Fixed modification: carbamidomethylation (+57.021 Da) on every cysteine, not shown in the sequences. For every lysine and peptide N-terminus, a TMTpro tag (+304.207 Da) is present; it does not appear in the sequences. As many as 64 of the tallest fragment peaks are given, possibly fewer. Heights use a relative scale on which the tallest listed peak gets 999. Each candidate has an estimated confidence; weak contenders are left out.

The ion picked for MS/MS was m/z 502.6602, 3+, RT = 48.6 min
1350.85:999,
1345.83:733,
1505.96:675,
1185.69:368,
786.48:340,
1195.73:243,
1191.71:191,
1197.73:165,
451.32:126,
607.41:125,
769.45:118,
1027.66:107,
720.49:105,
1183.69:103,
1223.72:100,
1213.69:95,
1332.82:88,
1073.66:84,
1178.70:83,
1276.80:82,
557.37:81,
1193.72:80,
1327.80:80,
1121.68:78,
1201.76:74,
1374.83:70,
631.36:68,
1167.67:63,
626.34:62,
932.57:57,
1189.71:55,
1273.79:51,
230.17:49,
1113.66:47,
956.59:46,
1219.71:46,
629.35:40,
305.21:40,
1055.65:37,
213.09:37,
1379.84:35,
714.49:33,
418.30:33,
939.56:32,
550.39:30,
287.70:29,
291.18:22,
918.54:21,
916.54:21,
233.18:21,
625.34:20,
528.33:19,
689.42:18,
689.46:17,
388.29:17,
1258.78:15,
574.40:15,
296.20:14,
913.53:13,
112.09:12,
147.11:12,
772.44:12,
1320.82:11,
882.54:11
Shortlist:
- LRPDIGVK (probable, 90%)
Molecular formula: C56[13C]14H122N14[15N]4O17; Monoisotopic mass: 1504.9586 Da; Measured neutral mass: 1504.959 Da
Ions assigned:
  1505.96 parent
  786.48 b_4
  451.32 y_1
  607.41 y_3
  769.45 b_4-NH3
  1027.66 a_7
  720.49 y_4
  557.37 b_2-NH3
  932.57 y_6
  956.59 b_6
  305.21 intact tag
  1055.65 b_7
  418.30 b_1
  939.56 b_6-NH3
  550.39 y_2
  287.70 b_2++
  528.33 b_7++
  574.40 b_2
  112.09 imm(R-NH3)
  882.54 b_5-NH3

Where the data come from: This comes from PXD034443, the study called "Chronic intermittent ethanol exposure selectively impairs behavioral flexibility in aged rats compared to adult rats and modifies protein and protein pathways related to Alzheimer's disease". Organism(s): Rattus norvegicus. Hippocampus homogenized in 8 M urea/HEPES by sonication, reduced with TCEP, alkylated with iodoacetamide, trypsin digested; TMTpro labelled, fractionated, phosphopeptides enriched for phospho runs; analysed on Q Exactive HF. Experimental condition: material: hippocampus; time: young adult (8 weeks old at start); tmt mix: ethanol gavage and water gavage rats; fraction: 14. Enzyme: trypsin. Acquisition was done on Q Exactive HF.